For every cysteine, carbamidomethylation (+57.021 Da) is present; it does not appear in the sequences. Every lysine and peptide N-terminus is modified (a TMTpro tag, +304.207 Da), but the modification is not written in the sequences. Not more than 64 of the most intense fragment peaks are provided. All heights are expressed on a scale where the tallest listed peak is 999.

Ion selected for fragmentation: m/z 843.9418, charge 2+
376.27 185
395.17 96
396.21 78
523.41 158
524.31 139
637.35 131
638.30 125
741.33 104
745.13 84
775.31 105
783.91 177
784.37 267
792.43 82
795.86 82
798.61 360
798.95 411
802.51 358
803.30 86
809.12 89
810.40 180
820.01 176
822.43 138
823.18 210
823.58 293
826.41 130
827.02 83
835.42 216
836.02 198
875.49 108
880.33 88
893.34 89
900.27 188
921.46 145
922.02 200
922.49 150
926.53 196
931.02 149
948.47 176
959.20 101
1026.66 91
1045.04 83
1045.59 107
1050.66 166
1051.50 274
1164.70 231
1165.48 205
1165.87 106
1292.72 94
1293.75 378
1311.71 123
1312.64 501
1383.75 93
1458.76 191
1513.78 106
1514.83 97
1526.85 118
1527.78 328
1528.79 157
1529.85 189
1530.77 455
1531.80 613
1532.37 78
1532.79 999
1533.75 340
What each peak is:
376.27,b1
395.17,y3
523.41,b2
637.35,y5
822.43,b5
921.46,b6
1050.66,b7
1164.70,y10
1292.72,b9
1311.71,y11
Proposed peptide: AFGQNVELEYGR (85%)
Theoretical neutral mass: 1685.8698 Da; Mass error: -0.4 ppm; Intensity explained: 12%; Termini: one end was not made by the enzyme; Residues whose order the peaks leave open: G3-N5, L8-E9, Y10-R12

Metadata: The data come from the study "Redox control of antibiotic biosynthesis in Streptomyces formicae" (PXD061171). The origin of the sample is Streptomyces formicae. Experimental condition: material: whole-cell biomass; medium: SFM agar; time: 5 days growth. The peptides come from proteins digested with trypsin. Recorded with CID fragmentation (instrument: Orbitrap Eclipse). Fragment tolerance: 0.5 m/z.